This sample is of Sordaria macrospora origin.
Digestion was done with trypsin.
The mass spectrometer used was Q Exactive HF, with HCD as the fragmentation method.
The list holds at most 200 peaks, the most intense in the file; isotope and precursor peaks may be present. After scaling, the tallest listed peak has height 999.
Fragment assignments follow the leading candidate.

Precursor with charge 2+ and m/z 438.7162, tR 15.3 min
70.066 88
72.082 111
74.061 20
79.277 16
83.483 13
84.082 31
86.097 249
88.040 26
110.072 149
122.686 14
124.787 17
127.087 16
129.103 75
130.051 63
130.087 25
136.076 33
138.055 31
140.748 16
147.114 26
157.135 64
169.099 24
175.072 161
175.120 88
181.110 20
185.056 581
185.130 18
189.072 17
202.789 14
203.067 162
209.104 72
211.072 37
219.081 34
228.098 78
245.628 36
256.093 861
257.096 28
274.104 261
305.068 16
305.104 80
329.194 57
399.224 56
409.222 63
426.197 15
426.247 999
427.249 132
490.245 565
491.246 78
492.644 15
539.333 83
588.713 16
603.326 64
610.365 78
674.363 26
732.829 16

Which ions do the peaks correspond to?
Imm-P (70.066), Imm-L/I (86.097), a1 (88.040), internal-AL-CO (157.135), internal-PA (169.099), a2 (175.072), y1 (175.120), b2-H2O (185.056), internal-AL (185.130), b2 (203.067), internal-AM(ox) (219.081), y4^2 (245.628), b3-H2O (256.093), b3-H2O isotope (257.096), b3 (274.104), y3-CH4SO (329.194), y4-CH4SO (426.247), y4-CH4SO isotope (427.249), y4 (490.245), y4 isotope (491.246), y5-CH4SO (539.333), y5 (603.326), y6-CH4SO (610.365), y6 (674.363)

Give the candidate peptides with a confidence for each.
DSALPAM(ox)R
Probability: 95%

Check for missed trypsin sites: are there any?
None.

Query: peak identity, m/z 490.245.
The identity of the m/z 490.245 peak is y4: the last 4 residues (PAMR), charge 1+.